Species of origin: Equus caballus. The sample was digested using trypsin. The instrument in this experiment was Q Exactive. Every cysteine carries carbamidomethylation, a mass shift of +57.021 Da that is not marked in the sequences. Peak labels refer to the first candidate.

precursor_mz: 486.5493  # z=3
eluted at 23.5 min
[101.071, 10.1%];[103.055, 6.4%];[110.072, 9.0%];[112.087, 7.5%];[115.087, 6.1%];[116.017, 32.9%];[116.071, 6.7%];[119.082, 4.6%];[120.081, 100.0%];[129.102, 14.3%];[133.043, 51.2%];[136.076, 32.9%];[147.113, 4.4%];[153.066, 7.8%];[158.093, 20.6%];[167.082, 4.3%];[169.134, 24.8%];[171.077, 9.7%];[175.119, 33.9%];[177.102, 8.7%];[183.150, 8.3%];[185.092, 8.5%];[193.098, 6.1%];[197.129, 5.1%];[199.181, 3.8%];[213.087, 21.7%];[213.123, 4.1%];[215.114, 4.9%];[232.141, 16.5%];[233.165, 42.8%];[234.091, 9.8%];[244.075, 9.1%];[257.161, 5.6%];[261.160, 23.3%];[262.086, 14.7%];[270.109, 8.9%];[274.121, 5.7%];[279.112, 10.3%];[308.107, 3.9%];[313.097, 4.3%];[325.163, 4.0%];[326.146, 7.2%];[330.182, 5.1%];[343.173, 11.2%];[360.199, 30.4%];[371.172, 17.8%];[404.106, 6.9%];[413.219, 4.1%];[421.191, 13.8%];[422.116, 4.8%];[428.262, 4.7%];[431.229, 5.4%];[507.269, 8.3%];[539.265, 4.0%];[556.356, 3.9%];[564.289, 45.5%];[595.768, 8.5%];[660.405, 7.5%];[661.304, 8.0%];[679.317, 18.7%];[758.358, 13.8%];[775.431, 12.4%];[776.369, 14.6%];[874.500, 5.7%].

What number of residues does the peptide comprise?
12 residues long.

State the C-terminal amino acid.
Arginine, symbol R.

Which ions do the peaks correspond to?
  175.119 y_1+ +R
  232.141 y_2+ +G
  360.199 y_3+ +Q
  507.269 y_4+ +F
  564.289 y_5+ +G
  679.317 y_6+ +D
  776.369 y_7+ +P
  261.160 b_2+ +FI
  421.191 b_3+ +C
  158.093 y_1-NH3+
  215.114 y_2-NH3+
  343.173 y_3-NH3+
  661.304 y_6-H2O+
  758.358 y_7-H2O+
  233.165 a_2+
  185.092 int. PD-CO
  213.087 int. PD
  234.091 int. CT-CO
  244.075 int. CT-H2O
  262.086 int. CT
  270.109 int. PDG
  274.121 int. IC
  404.106 int. CTC-H2O
  422.116 int. CTC
  101.071 imm. Q
  112.087 imm. R-NH3
  120.081 imm. F
  133.043 imm. C(cam)

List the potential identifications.
FICTCPDGFQGR, confident

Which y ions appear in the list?
y1, y2, y3, y4, y5, y6 and y7.

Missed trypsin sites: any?
None present.